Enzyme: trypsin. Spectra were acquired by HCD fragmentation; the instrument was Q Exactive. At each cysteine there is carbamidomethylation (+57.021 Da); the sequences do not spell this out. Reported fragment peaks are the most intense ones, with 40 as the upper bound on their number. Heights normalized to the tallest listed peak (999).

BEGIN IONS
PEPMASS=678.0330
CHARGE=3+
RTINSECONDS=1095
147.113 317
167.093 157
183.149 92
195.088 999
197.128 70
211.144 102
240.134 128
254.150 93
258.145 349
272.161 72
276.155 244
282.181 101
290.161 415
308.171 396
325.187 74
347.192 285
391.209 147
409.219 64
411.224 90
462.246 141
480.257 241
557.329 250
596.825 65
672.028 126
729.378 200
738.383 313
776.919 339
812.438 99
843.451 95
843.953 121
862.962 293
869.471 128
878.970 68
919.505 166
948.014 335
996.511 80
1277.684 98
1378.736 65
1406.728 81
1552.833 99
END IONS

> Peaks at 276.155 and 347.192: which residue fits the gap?
Gap of 71.037 observed, consistent with residue mass 71.037 for alanine (A).

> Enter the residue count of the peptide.
A total of 20 residues.

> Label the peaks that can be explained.
147.113 y1; 276.155 y2; 347.192 y3; 557.329 y5; 869.471 y9; 1552.833 y15; 776.919 y15++; 812.438 y16++; 862.962 y17++; 919.505 y18++; 948.014 y19++; 195.088 b2; 308.171 b3; 409.219 b4; 480.257 b5; 738.383 b15++; 843.451 b17++; 878.970 b18++; 258.145 y2-H2O; 290.161 b3-H2O; 391.209 b4-H2O; 462.246 b5-H2O; 729.378 b15-H2O++; 167.093 a2; 672.028 p-H2O+++; 183.149 internal PL-CO; 197.128 internal PV; 211.144 internal PL; 254.150 internal GIT-H2O; 272.161 internal GIT; 282.181 internal PLA; 411.224 internal PLAE; 843.953 b17++ isotope

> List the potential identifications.
HGITAPVTTREPGGTPLAEK - 0.99